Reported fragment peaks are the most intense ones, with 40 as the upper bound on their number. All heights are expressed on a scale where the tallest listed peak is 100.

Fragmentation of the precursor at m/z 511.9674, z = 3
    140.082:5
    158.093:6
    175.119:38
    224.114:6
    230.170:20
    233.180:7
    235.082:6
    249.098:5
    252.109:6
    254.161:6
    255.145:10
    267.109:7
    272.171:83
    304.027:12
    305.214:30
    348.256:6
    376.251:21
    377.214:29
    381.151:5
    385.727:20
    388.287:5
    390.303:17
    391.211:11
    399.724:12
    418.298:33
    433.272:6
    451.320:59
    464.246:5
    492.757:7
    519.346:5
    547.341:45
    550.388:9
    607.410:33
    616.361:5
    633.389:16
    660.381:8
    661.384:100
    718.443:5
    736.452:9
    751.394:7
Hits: {"[TMTpro]-IENHEGVK[TMTpro]": "99%"}
Modified residues: a TMTpro tag on the N-terminus and a TMTpro tag on K8
Molecular formula: C55[13C]14H114N14[15N]4O20
Monoisotopic mass: 1532.8808 Da
Mass error: -0.3 ppm
Explained intensity: 59%
Bonds covered: 7 of 7
Protein: Pyruvate kinase PKLR (Pklr, P12928)
Protein positions: 314-321
Precursor neutral mass: 1532.880 Da
Marked peaks:
ion	m/z
int(NH-CO)	224.114
int(HE-H2O)	249.098
int(NH)	252.109
int(HE)	267.109
whole tag	305.214
int(ENH)	381.151
a1	390.303
b4-NH3++	391.211
b4++	399.724
b1	418.298
y1	451.320
b5++	464.246
b6++	492.757
a2	519.346
b2	547.341
y2	550.388
y3	607.410
a3	633.389
b3	661.384
y4-H2O	718.443
y4	736.452

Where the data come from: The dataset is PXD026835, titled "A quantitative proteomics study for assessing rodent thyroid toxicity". Species sampled: Rattus norvegicus. The protein sample was treated with trypsin for digestion. Instrument: Q Exactive HF (fragmentation by HCD).